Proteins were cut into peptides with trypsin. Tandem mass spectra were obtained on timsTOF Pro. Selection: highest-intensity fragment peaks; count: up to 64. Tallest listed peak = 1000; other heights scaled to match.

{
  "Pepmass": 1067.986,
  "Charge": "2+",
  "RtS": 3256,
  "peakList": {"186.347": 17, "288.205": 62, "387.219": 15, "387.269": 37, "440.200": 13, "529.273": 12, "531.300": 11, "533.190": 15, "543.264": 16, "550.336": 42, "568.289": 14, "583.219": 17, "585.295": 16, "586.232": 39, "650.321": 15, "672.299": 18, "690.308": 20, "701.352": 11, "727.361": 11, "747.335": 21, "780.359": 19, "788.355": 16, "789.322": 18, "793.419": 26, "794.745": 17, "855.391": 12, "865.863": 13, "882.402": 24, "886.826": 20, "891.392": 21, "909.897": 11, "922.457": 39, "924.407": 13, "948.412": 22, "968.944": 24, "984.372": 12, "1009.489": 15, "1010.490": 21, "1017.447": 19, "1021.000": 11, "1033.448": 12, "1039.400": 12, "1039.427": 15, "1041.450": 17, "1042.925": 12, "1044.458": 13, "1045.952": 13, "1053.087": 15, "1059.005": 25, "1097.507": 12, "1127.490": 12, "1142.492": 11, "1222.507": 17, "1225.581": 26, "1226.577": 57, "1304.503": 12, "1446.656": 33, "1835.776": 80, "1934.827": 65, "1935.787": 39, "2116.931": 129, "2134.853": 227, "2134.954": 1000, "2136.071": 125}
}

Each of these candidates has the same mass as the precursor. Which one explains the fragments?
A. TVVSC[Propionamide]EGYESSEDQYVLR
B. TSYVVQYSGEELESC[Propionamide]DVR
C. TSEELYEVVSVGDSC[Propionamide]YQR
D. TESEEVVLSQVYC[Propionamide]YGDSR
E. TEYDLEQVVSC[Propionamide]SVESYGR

A, that is, TVVSC[Propionamide]EGYESSEDQYVLR. Matched b and y ions by option: 14 for A, 1 for B, 2 for C, 2 for D and 1 for E.

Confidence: 0.99
Marked peaks:
  288.205 y2
  387.219 b4
  387.269 y3
  543.264 b5-H2O
  550.336 y4
  672.299 b6-H2O
  690.308 b6
  747.335 b7
  793.419 y6
  865.863 y14-H2O(2+)
  922.457 y7
  1009.489 y8
  1017.447 y17(2+)
  1039.427 b9
  1225.581 y10
  1835.776 y15
  1934.827 y16
  2134.954 prec